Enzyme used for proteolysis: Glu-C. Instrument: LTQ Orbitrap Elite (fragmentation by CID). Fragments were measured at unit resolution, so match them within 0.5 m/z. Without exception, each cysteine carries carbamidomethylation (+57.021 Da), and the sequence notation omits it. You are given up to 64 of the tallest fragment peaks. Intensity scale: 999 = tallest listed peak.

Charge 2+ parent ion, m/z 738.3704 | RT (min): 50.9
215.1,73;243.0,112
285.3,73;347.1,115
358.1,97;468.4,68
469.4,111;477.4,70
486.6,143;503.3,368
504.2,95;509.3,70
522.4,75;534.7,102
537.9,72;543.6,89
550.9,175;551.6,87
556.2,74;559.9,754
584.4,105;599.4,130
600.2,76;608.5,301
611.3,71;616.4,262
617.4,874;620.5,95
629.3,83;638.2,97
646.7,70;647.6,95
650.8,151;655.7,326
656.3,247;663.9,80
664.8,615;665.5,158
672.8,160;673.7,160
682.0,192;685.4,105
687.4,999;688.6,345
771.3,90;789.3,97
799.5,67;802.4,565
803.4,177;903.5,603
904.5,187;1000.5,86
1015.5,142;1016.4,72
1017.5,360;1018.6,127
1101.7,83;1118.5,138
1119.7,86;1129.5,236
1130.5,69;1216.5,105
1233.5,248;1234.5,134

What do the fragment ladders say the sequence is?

The precursor m/z of 738.3704 at charge 2+ translates to a neutral mass of 1474.726 Da.

y series (read from the C-terminus; start 19.018, water plus a proton):
y 347.1: +328.1 = a stretch that the mass alone does not identify
y 503.3: +156.2 = R
y 616.4: +113.1 = L/I
y 687.4: +71.0 = A
y 802.4: +115.0 = D
y 903.5: +101.1 = T
y 1017.5: +114.0 = N
y 1118.5: +101.0 = T
y 1233.5: +115.0 = D
Beyond the last y ion, up to the whole peptide (MH+): 242.2 = tentatively E + L/I, or K/Q + N, order unknown

The b ladder begins at 1.007 (a proton) and is read from the N-terminus:
b2 243.0: +242.0 = tentatively E + L/I, or K/Q + N, order unknown
b3 358.1: +115.1 = D
b 789.3: +431.2 = a stretch that the mass alone does not identify
b 1129.5: +340.2 = a stretch that the mass alone does not identify
From the final b ion to the whole peptide (MH+ minus water): 328.2 = a stretch that the mass alone does not identify

These steps get as far as [242.0]DTNTDALR[328.1], leaving the gaps open. Each L may be isoleucine.

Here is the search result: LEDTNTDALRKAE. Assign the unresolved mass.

242.0 Da is LE, whose residues add up to 242.127.
328.1 Da is KAE, whose residues add up to 328.175.
Total: 1474.726 Da calculated, 1474.726 Da from the precursor.

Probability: 99%
Identified fragments:
  215.1 a_2
  243.0 b_2
  347.1 y_3
  358.1 b_3
  503.3 y_4
  504.2 y_4+i
  509.3 y_9^2
  550.9 y_10-H2O^2
  556.2 b_5-NH3
  559.9 y_10^2
  599.4 y_5-NH3
  616.4 y_5
  617.4 y_11^2
  629.3 b_11^2
  664.8 b_12^2
  682.0 y_12^2
  687.4 y_6
  688.6 y_6+i
  771.3 b_7-H2O
  789.3 b_7
  802.4 y_7
  803.4 y_7+i
  903.5 y_8
  904.5 y_8+i
  1000.5 y_9-NH3
  1017.5 y_9
  1018.6 y_9+i
  1118.5 y_10
  1119.7 y_10+i
  1129.5 b_10
  1130.5 b_10+i
  1216.5 y_11-NH3
  1233.5 y_11
  1234.5 y_11+i